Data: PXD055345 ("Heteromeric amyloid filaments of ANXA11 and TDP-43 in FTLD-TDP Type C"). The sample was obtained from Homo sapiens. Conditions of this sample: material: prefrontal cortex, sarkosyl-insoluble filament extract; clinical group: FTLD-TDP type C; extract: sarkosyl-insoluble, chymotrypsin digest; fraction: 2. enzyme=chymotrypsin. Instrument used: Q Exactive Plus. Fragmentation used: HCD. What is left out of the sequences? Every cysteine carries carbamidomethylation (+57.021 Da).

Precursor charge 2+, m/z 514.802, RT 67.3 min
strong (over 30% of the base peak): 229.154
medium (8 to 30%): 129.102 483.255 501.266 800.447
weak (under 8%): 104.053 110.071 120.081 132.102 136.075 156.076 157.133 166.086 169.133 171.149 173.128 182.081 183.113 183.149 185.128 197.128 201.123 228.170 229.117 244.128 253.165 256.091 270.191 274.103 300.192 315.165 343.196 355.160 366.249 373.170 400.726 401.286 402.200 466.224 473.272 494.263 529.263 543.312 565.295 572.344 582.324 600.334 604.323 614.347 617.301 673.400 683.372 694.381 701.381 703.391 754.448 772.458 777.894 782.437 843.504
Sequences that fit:
#1 SLVKDASVPL (very high, 99%)
Calculated mass: 1027.5914 Da | Intensity explained: 61% | Cleavages seen: 7 of 9 | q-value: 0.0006 | Protein match: Exocyst complex component 4 (EXOC4, Q96A65) | Protein positions: 220-229 | Taxon: Homo sapiens | Neutral mass: 1027.589 Da | Specificity: one end was not made by the enzyme
Annotated peaks: [(132.102, "y1+"), (169.133, "VP-CO internal"), (173.128, "a2+"), (183.113, "b2-H2O+"), (197.128, "VP internal"), (201.123, "b2+"), (228.170, "VK internal"), (229.154, "y2+"), (244.128, "KD internal"), (256.091, "DAS-H2O internal"), (274.103, "DAS internal"), (300.192, "b3+"), (315.165, "KDA internal"), (343.196, "VKD internal"), (373.170, "DASV internal"), (400.726, "b8++"), (402.200, "KDAS internal"), (543.312, "b5+"), (614.347, "b6+"), (683.372, "b7-H2O+"), (701.381, "b7+"), (772.458, "a8+"), (782.437, "b8-H2O+"), (800.447, "b8+")]